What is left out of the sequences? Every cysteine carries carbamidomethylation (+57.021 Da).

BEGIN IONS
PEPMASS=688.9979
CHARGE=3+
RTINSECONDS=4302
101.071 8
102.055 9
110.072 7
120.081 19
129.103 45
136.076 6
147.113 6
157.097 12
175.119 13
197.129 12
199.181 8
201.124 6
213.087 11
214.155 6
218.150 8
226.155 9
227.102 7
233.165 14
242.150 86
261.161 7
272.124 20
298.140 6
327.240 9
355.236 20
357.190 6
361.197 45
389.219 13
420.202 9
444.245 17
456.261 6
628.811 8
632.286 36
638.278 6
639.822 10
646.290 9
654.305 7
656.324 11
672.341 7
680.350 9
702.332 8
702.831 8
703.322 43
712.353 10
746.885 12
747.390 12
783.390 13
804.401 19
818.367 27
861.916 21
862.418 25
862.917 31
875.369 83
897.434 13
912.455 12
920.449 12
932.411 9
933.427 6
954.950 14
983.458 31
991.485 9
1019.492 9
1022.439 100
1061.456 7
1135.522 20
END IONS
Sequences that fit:
1) VGDADDITSSLAHAHVDWR	near certain
Mods: none
Calculated monoisotopic mass: 2063.9661 Da
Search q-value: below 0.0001
What each peak is: a2 = 129.103, y2 = 361.197, y18++ = 983.458, y15++ 13C2 = 862.917, y15++ 13C = 862.418, y15++ = 861.916, b3 = 272.124, y14++ = 804.401, y17++ = 954.950, y6 = 783.390, y16++ = 897.434, y1 = 175.119, b2 = 157.097, y13++ 13C = 747.390, y7 = 920.449, y13++ = 746.885, y11++ = 639.822, y5 = 712.353, y8 = 991.485, immonium H = 110.072
Further peaks fit a co-eluting peptide: GAIIFGDAPNNMR, 2+, precursor 688.34. Ions: b3 = 242.150, b4 = 355.236, y3 = 420.202, y6 = 702.332

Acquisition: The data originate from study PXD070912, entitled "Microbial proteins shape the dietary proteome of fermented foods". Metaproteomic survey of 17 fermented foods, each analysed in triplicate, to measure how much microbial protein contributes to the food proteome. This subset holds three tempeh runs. Experimental condition: material: tempeh; extract: SDS lysate, S-Trap tryptic peptides. The sample was digested using trypsin. Measured on Orbitrap Exploris 480 (HCD).